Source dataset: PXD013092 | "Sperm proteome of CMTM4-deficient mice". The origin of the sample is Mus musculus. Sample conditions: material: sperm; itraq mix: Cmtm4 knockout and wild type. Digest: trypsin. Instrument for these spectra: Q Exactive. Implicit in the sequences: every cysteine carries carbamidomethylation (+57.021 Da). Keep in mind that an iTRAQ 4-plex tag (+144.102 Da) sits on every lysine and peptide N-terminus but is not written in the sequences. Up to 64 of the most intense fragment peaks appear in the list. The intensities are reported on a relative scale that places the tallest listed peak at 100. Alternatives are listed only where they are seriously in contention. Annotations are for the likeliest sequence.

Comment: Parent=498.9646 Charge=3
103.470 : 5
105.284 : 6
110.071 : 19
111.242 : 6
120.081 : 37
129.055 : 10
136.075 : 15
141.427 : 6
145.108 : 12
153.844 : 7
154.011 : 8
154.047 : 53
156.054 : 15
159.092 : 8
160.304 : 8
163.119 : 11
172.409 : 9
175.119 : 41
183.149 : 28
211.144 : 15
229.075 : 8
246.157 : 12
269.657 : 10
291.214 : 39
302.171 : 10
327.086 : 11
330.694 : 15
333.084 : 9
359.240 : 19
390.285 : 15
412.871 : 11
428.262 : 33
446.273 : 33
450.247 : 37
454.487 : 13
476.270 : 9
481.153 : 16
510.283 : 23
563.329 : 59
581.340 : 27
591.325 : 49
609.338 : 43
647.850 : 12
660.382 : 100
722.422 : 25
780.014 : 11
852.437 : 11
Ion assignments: y5 660.38; y4 563.33; b4-H2O 591.33; b4 609.34; y1 175.12; immonium F 120.08; y3 450.25; b3 446.27; b3-H2O 428.26; LP-CO internal 183.15; a4 581.34; b5 722.42; b2 359.24; y5^2+ 330.69; immonium Y 136.08; LP internal 211.14; b1 246.16; intact tag 145.11
Ranking:
1) TLSYLLPLFQR (confident)
Mods: only the fixed ones | Formula: C69[13C]3H115N16[15N]O17 | Mass error: -0.5 ppm | Matched intensity: 61% | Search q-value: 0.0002 | Source protein: Probable ATP-dependent RNA helicase DDX28 (Ddx28, Q9CWT6) | Taxon: Mus musculus | Measured neutral mass: 1493.872 Da | Residues whose order the peaks leave open: F9-Q10